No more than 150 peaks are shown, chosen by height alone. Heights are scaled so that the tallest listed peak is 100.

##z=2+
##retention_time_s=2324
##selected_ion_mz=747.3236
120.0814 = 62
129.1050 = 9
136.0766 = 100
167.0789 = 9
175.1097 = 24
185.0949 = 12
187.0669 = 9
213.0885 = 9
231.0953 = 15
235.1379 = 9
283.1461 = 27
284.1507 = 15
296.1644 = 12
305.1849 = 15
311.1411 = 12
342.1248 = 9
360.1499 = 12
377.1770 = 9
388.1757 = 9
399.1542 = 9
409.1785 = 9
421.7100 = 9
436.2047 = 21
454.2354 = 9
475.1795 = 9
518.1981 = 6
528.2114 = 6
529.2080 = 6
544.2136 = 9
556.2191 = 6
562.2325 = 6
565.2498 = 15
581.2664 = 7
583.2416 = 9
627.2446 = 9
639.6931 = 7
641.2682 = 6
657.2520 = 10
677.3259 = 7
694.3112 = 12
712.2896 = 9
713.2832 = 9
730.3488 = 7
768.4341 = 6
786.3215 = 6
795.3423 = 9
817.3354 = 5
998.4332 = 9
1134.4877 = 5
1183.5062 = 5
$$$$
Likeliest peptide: YFGETTTEEMASK (strong, 90%)
Modifications: none
Molecular formula: C64H96N14O25S
Calculated mass: 1492.6392 Da
Bond coverage: 4 of 12
Source protein: Phosphoribosylformylglycinamidine synthase subunit PurL (purL, Q8NMI5)
Taxon: Corynebacterium glutamicum
Order not fixed by the main ion series: Y1-F2, G3-T6, E8-M10, A11-K13
Assignments: immonium F 120.0814 | immonium Y 136.0766 | a2+ 283.1461 | y3+ 305.1849 | b2+ 311.1411 | y6+ 694.3112 | y7+ 795.3423 | y11+ 1183.5062

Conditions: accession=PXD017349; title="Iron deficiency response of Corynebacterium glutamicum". Organism: Corynebacterium glutamicum ATCC 13032. Recorded for this sample: strain: ATCC 13032; genotype: wild type; material: cells; medium: glucose minimal medium; time: late exponential phase; treatment: regular iron; dose: 36 µM iron. Peptides were generated by digestion with trypsin. Measurements were performed with TripleTOF 6600 as the instrument.